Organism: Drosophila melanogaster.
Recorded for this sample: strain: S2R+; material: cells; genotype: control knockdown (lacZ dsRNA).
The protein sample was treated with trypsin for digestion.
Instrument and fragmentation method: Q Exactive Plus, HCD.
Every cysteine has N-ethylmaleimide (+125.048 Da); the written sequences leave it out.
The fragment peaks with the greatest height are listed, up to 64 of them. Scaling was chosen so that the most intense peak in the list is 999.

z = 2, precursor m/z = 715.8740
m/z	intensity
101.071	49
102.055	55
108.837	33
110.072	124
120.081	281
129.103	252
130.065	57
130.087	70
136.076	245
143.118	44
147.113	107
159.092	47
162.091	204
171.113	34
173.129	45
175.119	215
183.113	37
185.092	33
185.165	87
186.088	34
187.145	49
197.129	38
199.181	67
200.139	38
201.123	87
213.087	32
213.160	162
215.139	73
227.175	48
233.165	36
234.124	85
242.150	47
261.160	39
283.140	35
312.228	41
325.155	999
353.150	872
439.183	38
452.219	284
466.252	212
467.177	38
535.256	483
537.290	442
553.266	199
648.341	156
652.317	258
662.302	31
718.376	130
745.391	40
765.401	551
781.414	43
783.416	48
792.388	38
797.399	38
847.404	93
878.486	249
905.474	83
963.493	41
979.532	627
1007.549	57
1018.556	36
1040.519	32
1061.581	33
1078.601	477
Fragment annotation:
110.07	imm H
136.08	imm Y
162.09	a1
173.13	int. VT-CO
175.12	y1
183.11	int. VT-H2O
187.15	int. TI-CO
197.13	int. TI-H2O
199.18	int. II-CO
201.12	int. VT
215.14	int. TI
227.18	int. II
325.16	a2
353.15	b2
452.22	b3
466.25	y4
535.26	b4-H2O
537.29	y5
553.27	b4
648.34	b5-H2O
652.32	y6
765.40	y7
878.49	y8
979.53	y9
1061.58	y10-NH3
1078.60	y10
Best candidate: [+26.0157]-YYVTIIDAPGHR - 0.85
Calculated monoisotopic mass: 1429.7354 Da; Cleavages seen: 8 of 11; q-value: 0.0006; Residues whose order the peaks leave open: Y1-Y2, P9-H11